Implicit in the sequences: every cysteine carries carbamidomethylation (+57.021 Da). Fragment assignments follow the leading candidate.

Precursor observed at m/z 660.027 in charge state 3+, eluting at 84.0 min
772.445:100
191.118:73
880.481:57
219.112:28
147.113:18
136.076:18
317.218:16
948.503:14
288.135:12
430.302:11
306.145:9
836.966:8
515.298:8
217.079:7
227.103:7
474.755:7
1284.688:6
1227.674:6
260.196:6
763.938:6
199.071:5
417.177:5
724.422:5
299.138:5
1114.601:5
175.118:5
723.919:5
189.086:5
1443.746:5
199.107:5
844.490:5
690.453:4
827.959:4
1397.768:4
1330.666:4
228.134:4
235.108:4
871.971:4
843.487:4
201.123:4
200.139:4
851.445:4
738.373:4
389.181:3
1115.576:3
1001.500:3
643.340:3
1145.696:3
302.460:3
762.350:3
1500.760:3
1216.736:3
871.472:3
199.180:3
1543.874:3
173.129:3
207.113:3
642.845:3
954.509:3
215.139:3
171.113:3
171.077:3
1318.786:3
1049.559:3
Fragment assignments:
y1+	147.11
internal-LG	171.11
a2+	191.12
internal-EP-CO	199.11
internal-FS-CO	207.11
b2+	219.11
internal-EP	227.10
internal-FS	235.11
y2+	260.20
b3-H2O+	288.14
b3+	306.15
y3+	317.22
b4-H2O+	417.18
y4+	430.30
y6+	690.45
y13++	723.92
y13++ iso1	724.42
y14-NH3++	763.94
y14++	772.45
y15-H2O++	827.96
y15++	836.97
y16-H2O++	871.47
y16-NH3++	871.97
y16++	880.48
y10+	1145.70
y11+	1216.74
y14+	1543.87
Proposed peptides:
1) AFSEPETAALRDFILGLK	99%
Modifications: none
Bond coverage: 11 of 17
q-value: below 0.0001
Precursor neutral mass: 1977.059 Da

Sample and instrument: Material from Nasonia vitripennis was analysed. The peptides result from digestion with trypsin. Mass spectrometer used: Q Exactive HF.